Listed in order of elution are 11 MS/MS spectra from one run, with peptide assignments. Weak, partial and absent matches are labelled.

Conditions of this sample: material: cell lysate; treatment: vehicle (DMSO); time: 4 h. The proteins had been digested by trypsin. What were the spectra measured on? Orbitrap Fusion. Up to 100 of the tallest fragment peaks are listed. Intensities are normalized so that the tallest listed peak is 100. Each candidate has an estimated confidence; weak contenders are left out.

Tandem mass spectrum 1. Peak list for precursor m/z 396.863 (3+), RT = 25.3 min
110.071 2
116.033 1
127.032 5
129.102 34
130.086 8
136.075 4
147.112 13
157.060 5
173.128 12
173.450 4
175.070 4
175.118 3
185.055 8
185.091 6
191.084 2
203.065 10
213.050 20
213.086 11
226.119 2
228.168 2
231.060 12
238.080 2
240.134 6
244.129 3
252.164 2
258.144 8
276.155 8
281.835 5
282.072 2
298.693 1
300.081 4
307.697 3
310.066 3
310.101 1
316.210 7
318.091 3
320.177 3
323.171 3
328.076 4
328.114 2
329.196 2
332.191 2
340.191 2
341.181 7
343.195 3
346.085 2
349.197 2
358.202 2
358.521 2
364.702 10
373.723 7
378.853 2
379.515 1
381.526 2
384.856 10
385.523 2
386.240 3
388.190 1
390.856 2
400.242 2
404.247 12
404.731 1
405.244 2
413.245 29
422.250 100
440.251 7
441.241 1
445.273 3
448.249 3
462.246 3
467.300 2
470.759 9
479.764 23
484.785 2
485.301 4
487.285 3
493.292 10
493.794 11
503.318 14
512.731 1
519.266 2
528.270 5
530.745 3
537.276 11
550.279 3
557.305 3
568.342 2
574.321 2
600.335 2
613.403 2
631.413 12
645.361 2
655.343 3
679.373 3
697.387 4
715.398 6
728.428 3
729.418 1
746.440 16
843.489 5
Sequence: (fo)-SDDPDKVKEK, low; else S(fo)DDPDKVKEK, very low
The peaks do not settle the modification site.
Species: Enterocloster citroniae
Labelled peaks, assuming the first:
- 116.033: b1
- 129.102: y1-H2O
- 130.086: y1-NH3
- 147.112: y1
- 185.091: int. DP-CO
- 203.065: a2
- 213.050: b2-H2O
- 213.086: int. DP
- 228.168: int. KV
- 231.060: b2
- 244.129: int. DK
- 252.164: y4++
- 258.144: y2-H2O
- 276.155: y2
- 281.835: y7+++
- 307.697: y5-NH3++
- 316.210: y5++
- 318.091: a3
- 320.177: y8+++
- 328.076: b3-H2O
- 328.114: int. DDP
- 341.181: int. PDK
- 343.195: int. DKV
- 346.085: b3
- 358.521: y9+++
- 373.723: y6++
- 386.240: y3-H2O
- 390.856: precursor-H2O+++
- 404.247: y3
- 413.245: y7-H2O++
- 422.250: y7++
- 440.251: int. PDKV
- 470.759: y8-H2O++
- 479.764: y8++
- 503.318: y4
- 512.731: b9-H2O++
- 528.270: y9-H2O++
- 537.276: y9++
- 568.342: int. PDKVK
- 613.403: y5-H2O
- 631.413: y5
- 697.387: int. PDKVKE
- 728.428: y6-H2O
- 729.418: y6-NH3
- 746.440: y6
- 843.489: y7

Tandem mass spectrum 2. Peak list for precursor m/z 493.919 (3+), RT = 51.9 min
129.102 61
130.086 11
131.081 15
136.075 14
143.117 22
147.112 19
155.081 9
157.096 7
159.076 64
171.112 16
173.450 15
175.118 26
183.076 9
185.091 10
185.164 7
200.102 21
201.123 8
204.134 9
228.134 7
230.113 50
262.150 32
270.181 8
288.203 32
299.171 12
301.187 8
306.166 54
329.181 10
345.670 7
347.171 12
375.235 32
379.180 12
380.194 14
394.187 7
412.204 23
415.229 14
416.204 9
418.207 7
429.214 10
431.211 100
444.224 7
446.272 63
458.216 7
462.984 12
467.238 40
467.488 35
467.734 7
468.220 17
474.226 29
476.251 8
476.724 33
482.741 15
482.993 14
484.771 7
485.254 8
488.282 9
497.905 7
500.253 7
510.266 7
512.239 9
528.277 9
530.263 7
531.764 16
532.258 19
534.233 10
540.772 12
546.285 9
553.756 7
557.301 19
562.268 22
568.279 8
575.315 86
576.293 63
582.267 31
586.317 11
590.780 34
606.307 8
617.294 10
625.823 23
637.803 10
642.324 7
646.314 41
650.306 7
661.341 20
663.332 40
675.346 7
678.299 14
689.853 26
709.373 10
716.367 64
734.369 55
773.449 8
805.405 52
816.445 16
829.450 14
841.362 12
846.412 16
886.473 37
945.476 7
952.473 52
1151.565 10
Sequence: TGAVAQFAAGGK(cm)DTK, low
Labelled peaks:
- 129.102: y1-H2O
- 130.086: y1-NH3
- 131.081: a2
- 147.112: y1
- 159.076: b2
- 200.102: int. AAG
- 228.134: int. GAV
- 230.113: b3
- 299.171: int. VAQ
- 301.187: a4
- 329.181: b4
- 347.171: int. AQF
- 418.207: int. AQFA
- 467.734: y9-H2O++
- 510.266: b6-H2O
- 528.277: b6
- 531.764: y10-H2O++
- 532.258: y4-NH3
- 540.772: y10++
- 576.293: y11++
- 606.307: y5
- 625.823: y12++
- 661.341: y13++
- 663.332: y6
- 675.346: b7
- 689.853: y14++
- 734.369: y7
- 805.405: y8
- 952.473: y9
- 1151.565: y11

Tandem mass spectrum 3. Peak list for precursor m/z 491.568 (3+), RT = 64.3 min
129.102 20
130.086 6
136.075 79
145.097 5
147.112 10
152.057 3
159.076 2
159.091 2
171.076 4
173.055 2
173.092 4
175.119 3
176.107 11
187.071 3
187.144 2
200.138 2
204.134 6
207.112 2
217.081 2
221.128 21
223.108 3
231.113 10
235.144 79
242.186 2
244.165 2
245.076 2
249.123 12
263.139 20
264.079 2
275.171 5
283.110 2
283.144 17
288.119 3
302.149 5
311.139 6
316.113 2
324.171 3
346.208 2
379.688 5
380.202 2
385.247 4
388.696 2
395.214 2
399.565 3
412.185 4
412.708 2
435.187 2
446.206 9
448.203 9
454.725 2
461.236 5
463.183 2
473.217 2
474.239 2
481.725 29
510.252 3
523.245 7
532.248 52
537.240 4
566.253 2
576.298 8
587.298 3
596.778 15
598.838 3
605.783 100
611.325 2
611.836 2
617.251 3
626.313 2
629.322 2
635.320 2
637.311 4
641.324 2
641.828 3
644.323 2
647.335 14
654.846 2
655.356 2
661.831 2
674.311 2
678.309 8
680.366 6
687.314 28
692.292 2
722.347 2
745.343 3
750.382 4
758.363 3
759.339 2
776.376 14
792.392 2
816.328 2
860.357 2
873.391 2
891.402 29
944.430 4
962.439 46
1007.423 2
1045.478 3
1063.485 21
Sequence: VYFTADEAK(cm)DAGK, low
Labelled peaks:
- 129.102: y1-H2O
- 130.086: y1-NH3
- 136.075: Imm-Y
- 145.097: int. TA-CO
- 147.112: y1
- 159.076: int. AD-CO
- 173.092: int. TA
- 187.071: int. AD
- 204.134: y2
- 217.081: int. DE-CO
- 221.128: int. FT-CO
- 231.113: int. FT-H2O
- 235.144: a2
- 245.076: int. DE
- 249.123: int. FT
- 263.139: b2
- 275.171: y3
- 283.144: int. YF-CO
- 288.119: int. TAD
- 311.139: int. YF
- 316.113: int. ADE
- 324.171: y6++
- 379.688: y7-H2O++
- 388.696: y7++
- 412.185: int. YFT
- 435.187: int. FTAD
- 446.206: y8++
- 481.725: y9++
- 523.245: y10-H2O++
- 532.248: y10++
- 576.298: y5
- 596.778: y11-H2O++
- 605.783: y11++
- 629.322: y6-H2O
- 647.335: y6
- 678.309: y12-H2O++
- 687.314: y12++
- 758.363: y7-H2O
- 776.376: y7
- 873.391: y8-H2O
- 891.402: y8
- 944.430: y9-H2O
- 962.439: y9
- 1045.478: y10-H2O
- 1063.485: y10

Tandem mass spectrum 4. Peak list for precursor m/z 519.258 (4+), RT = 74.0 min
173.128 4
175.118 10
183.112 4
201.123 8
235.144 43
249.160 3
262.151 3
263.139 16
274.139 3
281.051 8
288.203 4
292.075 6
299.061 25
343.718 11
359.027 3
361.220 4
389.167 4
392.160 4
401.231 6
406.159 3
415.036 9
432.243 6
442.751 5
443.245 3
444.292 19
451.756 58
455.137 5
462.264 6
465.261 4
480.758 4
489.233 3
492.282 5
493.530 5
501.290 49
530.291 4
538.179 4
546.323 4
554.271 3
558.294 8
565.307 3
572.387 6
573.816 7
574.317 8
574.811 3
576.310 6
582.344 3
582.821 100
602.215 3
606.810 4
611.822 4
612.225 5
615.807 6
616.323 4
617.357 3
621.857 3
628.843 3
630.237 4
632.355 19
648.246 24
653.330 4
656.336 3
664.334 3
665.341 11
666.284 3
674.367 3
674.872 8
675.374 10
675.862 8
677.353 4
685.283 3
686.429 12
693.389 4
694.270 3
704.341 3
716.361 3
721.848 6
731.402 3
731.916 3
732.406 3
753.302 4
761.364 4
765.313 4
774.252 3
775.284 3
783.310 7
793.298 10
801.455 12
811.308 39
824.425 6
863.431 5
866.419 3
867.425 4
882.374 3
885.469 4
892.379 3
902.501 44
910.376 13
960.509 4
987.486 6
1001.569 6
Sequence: SK(cm)DGSDYVYVTDNKGVIR, medium
Labelled peaks:
- 173.128: int. VT-CO
- 175.118: y1
- 183.112: int. VT-H2O
- 201.123: int. VT
- 235.144: int. YV-CO
- 263.139: int. YV
- 274.139: b2
- 288.203: y2
- 343.718: y6++
- 389.167: b3
- 401.231: y7++
- 406.159: b7++
- 442.751: y8-H2O++
- 443.245: y8-NH3++
- 444.292: y4
- 451.756: y8++
- 492.282: y9-H2O++
- 501.290: y9++
- 572.387: y5
- 573.816: y10-H2O++
- 574.317: y10-H2O++ isotope
- 582.821: y10++
- 630.237: b6-H2O
- 632.355: y11++
- 648.246: b6
- 686.429: y6
- 783.310: a7
- 793.298: b7-H2O
- 801.455: y7
- 811.308: b7
- 885.469: y8-NH3
- 902.501: y8
- 910.376: b8
- 1001.569: y9

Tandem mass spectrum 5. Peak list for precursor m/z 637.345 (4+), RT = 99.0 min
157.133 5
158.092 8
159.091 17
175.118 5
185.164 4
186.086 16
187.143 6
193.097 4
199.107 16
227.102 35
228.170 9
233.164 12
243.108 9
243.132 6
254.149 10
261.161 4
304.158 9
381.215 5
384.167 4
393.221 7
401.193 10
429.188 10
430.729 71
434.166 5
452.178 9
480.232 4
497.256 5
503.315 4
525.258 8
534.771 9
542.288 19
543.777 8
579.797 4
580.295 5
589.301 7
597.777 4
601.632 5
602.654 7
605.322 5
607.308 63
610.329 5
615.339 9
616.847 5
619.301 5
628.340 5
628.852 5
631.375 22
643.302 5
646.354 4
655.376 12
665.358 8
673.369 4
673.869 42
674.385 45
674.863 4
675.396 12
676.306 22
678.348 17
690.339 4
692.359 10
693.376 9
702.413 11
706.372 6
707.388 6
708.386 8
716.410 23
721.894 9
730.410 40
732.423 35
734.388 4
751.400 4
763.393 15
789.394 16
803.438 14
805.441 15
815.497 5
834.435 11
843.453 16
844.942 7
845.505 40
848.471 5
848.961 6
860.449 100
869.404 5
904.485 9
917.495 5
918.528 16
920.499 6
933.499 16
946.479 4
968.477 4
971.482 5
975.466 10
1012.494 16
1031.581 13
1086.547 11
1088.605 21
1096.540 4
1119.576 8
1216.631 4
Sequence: VKTYEAIIKGENIPEPGVPESFK with an M+1 precursor, high
PTMs: none
Intensity explained: 40%
Labelled peaks:
- 228.170: b2
- 254.149: int. PGV
- 304.158: y5++
- 381.215: y3
- 430.729: y8++
- 534.771: y10-H2O++
- 543.777: y10++
- 589.301: y5-H2O
- 607.308: y5
- 616.847: b11++
- 665.358: b12-NH3++
- 673.869: b12++
- 692.359: b6
- 706.372: y6
- 721.894: b13-NH3++
- 730.410: b13++
- 751.400: b21+++
- 763.393: y7
- 805.441: b7
- 843.453: b15++
- 860.449: y8
- 918.528: b8
- 920.499: b17++
- 971.482: y9-H2O
- 1086.547: y10

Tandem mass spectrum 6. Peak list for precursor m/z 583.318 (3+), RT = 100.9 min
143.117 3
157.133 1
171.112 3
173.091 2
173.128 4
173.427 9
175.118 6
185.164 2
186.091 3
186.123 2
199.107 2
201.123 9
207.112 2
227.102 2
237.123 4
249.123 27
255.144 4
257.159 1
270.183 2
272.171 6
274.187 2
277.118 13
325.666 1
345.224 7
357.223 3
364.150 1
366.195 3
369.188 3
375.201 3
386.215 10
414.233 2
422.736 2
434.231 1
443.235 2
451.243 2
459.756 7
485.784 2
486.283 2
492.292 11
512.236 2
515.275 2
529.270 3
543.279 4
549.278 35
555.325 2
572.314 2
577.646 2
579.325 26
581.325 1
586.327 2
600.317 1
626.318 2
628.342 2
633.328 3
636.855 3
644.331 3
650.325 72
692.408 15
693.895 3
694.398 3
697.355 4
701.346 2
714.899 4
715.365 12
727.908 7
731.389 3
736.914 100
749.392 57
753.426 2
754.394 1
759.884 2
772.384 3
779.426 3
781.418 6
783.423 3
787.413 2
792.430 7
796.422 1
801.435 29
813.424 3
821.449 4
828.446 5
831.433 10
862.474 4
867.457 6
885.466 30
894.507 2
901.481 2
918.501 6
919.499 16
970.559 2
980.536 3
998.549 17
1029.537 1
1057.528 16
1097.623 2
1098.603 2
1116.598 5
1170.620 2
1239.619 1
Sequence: GKDLETALGIVTYNPR with an M+1 precursor, high
PTMs: none
Intensity explained: 48%
Species: Enterocloster hominis
Labelled peaks:
- 143.117: int. LG-CO
- 171.112: int. LG
- 173.091: int. TA
- 173.128: int. VT-CO
- 175.118: y1
- 186.123: b2
- 199.107: b4-NH3++
- 201.123: int. VT
- 255.144: y2-NH3
- 270.183: int. GIV
- 272.171: y2
- 325.666: y5++
- 366.195: y6-H2O++
- 369.188: y3-NH3
- 375.201: y6++
- 386.215: y3
- 414.233: b4
- 422.736: y7-H2O++
- 434.231: b9-H2O++
- 443.235: b9++
- 451.243: y8-H2O++
- 543.279: b5
- 549.278: y4
- 626.318: b6-H2O
- 644.331: b6
- 650.325: y5
- 697.355: b7-H2O
- 714.899: y13-H2O++
- 715.365: b7
- 731.389: y6-H2O
- 749.392: y6
- 781.418: y14++
- 828.446: b8
- 862.474: y7
- 867.457: b9-H2O
- 885.466: b9
- 901.481: y8-H2O
- 919.499: y8
- 970.559: a10
- 980.536: b10-H2O
- 998.549: b10
- 1097.623: b11

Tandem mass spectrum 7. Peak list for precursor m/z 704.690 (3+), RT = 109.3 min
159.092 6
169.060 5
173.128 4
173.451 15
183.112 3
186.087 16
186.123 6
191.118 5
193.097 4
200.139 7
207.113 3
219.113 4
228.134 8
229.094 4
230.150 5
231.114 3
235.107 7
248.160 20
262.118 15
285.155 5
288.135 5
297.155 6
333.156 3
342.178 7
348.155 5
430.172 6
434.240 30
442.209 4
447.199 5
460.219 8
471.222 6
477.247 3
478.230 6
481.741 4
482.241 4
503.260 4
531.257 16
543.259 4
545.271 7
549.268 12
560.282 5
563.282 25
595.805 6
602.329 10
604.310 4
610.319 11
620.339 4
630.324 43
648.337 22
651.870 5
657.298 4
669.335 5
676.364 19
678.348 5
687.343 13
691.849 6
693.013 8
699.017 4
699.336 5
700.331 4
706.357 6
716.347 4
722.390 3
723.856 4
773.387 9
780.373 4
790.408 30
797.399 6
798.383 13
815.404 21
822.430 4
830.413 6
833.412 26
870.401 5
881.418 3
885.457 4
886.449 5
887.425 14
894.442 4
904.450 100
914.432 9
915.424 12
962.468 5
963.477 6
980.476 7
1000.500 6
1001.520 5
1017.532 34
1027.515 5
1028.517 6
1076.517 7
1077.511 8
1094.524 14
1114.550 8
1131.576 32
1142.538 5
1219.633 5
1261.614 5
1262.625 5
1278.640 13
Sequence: EGKYAVGQFNINNLEWTK with an M+1 precursor, high
PTMs: none
Intensity explained: 75%
Labelled peaks:
- 159.092: Imm-W
- 169.060: b2-H2O
- 186.087: int. GQ
- 186.123: int. GK
- 200.139: int. NI-CO
- 207.113: int. YA-CO
- 228.134: int. NI
- 229.094: int. NN
- 230.150: y2-H2O
- 235.107: int. YA
- 248.160: y2
- 262.118: int. FN
- 285.155: int. VGQ
- 288.135: int. WT
- 297.155: b3-H2O
- 333.156: int. GQF
- 342.178: int. NIN
- 434.240: y3
- 447.199: int. GQFN
- 460.219: b4-H2O
- 471.222: int. NNLE
- 478.230: b4
- 481.741: b9-H2O++
- 482.241: b9-H2O++ isotope
- 503.260: int. QFNI
- 531.257: b5-H2O
- 543.259: int. NLEW
- 545.271: y4-H2O
- 549.268: b5
- 563.282: y4
- 604.310: b11++
- 620.339: a6
- 630.324: b6-H2O
- 648.337: b6
- 676.364: y5
- 687.343: b7-H2O
- 723.856: y12-NH3++
- 773.387: y6-NH3
- 790.408: y6
- 815.404: b8-H2O
- 830.413: b15-H2O++
- 833.412: b8
- 886.449: y7-H2O
- 887.425: y7-NH3
- 904.450: y7
- 962.468: b9-H2O
- 963.477: b9-H2O isotope
- 980.476: b9
- 1000.500: y8-NH3
- 1017.532: y8
- 1076.517: b10-H2O
- 1077.511: b10-H2O isotope
- 1094.524: b10
- 1114.550: y9-NH3
- 1131.576: y9
- 1261.614: y10-NH3
- 1262.625: y10-NH3 isotope
- 1278.640: y10

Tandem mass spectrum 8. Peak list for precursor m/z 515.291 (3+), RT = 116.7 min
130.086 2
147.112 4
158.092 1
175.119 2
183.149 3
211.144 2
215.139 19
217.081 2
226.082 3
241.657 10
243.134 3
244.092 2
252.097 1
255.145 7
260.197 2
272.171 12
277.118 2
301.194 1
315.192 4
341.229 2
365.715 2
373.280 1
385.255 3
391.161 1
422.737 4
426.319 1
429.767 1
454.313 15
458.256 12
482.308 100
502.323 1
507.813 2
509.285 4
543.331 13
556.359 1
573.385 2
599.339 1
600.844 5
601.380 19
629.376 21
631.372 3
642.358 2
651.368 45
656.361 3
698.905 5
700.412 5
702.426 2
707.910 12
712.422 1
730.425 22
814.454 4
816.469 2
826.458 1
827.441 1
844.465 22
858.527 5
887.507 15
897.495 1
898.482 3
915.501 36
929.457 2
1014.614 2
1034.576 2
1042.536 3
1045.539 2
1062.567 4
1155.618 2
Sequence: unassigned

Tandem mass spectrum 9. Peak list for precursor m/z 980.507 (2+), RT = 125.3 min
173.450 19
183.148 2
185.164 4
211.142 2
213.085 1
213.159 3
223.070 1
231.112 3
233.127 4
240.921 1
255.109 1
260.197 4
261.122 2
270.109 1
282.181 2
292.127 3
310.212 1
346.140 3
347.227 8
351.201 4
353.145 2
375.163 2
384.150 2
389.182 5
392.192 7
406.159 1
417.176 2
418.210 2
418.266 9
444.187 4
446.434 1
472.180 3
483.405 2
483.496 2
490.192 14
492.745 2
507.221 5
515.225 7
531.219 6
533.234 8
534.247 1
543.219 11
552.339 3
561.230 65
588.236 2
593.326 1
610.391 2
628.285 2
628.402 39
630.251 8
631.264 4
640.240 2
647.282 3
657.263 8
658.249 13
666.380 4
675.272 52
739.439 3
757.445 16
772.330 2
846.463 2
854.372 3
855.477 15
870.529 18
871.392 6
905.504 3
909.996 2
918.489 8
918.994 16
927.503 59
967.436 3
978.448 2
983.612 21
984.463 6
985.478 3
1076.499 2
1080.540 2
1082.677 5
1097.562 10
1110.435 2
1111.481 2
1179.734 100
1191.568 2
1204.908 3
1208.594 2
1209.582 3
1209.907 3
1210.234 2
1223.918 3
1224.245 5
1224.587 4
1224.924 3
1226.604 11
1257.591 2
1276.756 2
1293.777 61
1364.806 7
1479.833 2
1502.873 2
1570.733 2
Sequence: Q(deam)GFM(ox)DANPVLLEPIASLK, fairly high
PTMs: deamidation on Q1 and oxidation on M4
Intensity explained: 38%
Species: Enterocloster citroniae
Labelled peaks:
- 260.197: y2
- 282.181: int. PIA
- 310.212: int. PVL
- 347.227: y3
- 417.176: b4-CH4SO
- 418.266: y4
- 552.339: int. PVLLE
- 610.391: y6-H2O
- 628.402: y6
- 739.439: y7-H2O
- 757.445: y7
- 870.529: y8
- 983.612: y9
- 1082.677: y10
- 1179.734: y11
- 1276.756: y12-NH3
- 1293.777: y12
- 1364.806: y13
- 1479.833: y14

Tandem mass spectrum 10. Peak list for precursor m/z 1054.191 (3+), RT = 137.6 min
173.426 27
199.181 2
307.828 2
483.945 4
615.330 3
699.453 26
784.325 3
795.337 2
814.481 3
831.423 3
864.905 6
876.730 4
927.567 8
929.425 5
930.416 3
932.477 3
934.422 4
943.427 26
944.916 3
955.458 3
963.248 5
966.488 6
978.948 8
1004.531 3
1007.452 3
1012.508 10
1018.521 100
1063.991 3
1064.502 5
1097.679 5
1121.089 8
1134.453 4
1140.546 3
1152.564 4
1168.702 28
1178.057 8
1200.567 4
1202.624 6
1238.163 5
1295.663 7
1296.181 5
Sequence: VGC[+58.0055]GFDAYKEEFVDMIEAGILDPVKVTR with an M+1 precursor, low
Labelled peaks:
- 699.453: y6
- 814.481: y7
- 927.567: y8
- 1097.679: y10
- 1168.702: y11

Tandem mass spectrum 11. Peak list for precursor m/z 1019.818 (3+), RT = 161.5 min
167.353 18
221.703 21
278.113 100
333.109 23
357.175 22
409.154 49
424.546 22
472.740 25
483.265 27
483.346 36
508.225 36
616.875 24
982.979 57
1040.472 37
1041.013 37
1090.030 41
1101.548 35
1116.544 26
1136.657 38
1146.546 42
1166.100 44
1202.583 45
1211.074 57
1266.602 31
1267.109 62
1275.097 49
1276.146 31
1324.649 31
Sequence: YNMVQELVDGGTFLLNC[+58.0055]PWDKEGLEK with an M+1 precursor, fairly high
Species: Enterocloster citroniae
Labelled peaks:
- 278.113: b2
- 357.175: int. VQE
- 409.154: b3
- 508.225: b4
- 982.979: y17++
- 1040.472: y18++
- 1090.030: y19++
- 1101.548: y9
- 1146.546: y20++
- 1202.583: y21-NH3++
- 1211.074: y21++
- 1266.602: y22-NH3++
- 1267.109: y22-NH3++ isotope
- 1275.097: y22++
- 1324.649: y23++